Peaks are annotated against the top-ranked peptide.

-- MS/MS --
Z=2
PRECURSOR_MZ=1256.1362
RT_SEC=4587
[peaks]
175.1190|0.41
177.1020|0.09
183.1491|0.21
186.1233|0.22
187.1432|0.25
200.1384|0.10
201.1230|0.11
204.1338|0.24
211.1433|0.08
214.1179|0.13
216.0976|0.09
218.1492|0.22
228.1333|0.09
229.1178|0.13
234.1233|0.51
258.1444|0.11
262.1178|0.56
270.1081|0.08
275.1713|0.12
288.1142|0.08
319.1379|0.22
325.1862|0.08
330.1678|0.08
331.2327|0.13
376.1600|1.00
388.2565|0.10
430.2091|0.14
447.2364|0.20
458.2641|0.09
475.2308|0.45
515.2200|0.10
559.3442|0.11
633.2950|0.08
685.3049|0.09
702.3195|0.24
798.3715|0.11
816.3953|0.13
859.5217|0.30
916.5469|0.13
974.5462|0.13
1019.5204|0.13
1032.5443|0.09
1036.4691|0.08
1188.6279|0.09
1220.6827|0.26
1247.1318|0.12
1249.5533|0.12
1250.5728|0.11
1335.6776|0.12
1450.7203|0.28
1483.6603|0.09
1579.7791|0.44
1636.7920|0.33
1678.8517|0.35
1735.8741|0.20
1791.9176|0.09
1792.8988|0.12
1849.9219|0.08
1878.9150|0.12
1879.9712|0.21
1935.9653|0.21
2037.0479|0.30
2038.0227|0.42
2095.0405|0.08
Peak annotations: 186.1233 is int. NV-CO, 200.1384 is y2-H2O, 201.1230 is y2-NH3, 214.1179 is int. NV, 218.1492 is y2, 229.1178 is int. VE, 234.1233 is a2, 258.1444 is int. KE, 262.1178 is b2, 331.2327 is y3, 376.1600 is b3, 447.2364 is a4, 475.2308 is b4, 515.2200 is b5-NH3, 559.3442 is y5, 633.2950 is b6, 702.3195 is b7-H2O, 816.3953 is b8-NH3, 859.5217 is y8, 974.5462 is y9, 1220.6827 is y11, 1247.1318 is precursor-H2O(2+), 1450.7203 is y13, 1579.7791 is y14, 1678.8517 is y15, 1791.9176 is y16, 2037.0479 is y19
Possible identities:
1. [+57.0215]-GFNVGTSLVEDDFVDTAKEVLAK (prob. 0.70)
2. something else (prob. 0.30)
Observed mass: 2510.258 Da

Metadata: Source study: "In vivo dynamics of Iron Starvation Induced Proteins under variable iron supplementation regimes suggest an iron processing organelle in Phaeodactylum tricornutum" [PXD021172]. The sample was obtained from Phaeodactylum tricornutum. Proteolytic enzyme: trypsin. MS used: Q Exactive Plus.